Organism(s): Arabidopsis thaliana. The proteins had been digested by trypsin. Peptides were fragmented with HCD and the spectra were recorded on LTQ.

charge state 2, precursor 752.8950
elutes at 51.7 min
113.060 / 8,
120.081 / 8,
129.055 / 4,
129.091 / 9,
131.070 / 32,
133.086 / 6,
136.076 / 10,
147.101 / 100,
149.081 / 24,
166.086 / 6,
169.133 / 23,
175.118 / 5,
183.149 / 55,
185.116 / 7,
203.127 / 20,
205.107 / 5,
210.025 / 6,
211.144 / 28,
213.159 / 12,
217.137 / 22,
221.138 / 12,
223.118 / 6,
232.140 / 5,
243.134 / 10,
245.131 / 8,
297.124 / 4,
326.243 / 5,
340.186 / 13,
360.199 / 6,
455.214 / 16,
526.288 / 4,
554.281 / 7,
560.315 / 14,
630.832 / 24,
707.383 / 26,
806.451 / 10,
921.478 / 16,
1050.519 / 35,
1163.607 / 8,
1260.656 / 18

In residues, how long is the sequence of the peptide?
13 residues in total.

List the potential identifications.
LMPIEDVFSIQGR 99%

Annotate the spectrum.
120.081,immonium F
175.118,y1
217.137,a2
232.140,y2
245.131,b2
340.186,int(PIE)
360.199,y3
455.214,int(PIED)
554.281,int(PIEDV)
560.315,y5
630.832,y11++
707.383,y6
806.451,y7
921.478,y8
1050.519,y9
1163.607,y10
1260.656,y11

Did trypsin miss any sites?
No, none.

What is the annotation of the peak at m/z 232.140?
Peak at m/z 232.140, assigned y2: the last 2 residues (GR), charge 1+.